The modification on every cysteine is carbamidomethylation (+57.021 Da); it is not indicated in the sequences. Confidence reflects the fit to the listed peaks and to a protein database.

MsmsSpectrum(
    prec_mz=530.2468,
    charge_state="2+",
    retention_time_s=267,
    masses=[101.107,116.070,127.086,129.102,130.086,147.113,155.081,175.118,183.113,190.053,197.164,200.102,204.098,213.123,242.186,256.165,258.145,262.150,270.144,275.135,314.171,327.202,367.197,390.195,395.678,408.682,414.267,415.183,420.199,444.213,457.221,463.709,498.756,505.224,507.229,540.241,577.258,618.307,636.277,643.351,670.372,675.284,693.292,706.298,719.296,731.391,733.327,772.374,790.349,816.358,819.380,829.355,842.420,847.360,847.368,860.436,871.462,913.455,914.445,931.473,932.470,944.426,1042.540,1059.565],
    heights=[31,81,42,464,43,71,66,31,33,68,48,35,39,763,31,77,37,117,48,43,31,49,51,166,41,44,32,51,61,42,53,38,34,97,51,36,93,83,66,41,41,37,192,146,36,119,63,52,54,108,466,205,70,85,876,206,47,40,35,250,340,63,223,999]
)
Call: GGPAHSEGPGPP [very strong, 99%]
Mods: none
Calculated mass: 1058.4781 Da
Bond coverage: 7 of 11
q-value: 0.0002
Residues whose order the peaks leave open: G1-H5
Peak labels: y1 at 116.070, y2 at 213.123, y3 at 270.144, y4 at 367.197, b9^2 at 395.678, b10-H2O^2 at 415.183, b5 at 420.199, b11-H2O^2 at 463.709, b6 at 507.229, b7 at 636.277, b8-H2O at 675.284, b8 at 693.292, b9 at 790.349, b10-H2O at 829.355, b10 at 847.368, b11 at 944.426

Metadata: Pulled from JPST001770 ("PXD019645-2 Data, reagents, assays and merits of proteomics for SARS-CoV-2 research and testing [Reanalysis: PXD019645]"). For digestion, trypsin was used. The peptides were measured on Orbitrap Fusion Lumos.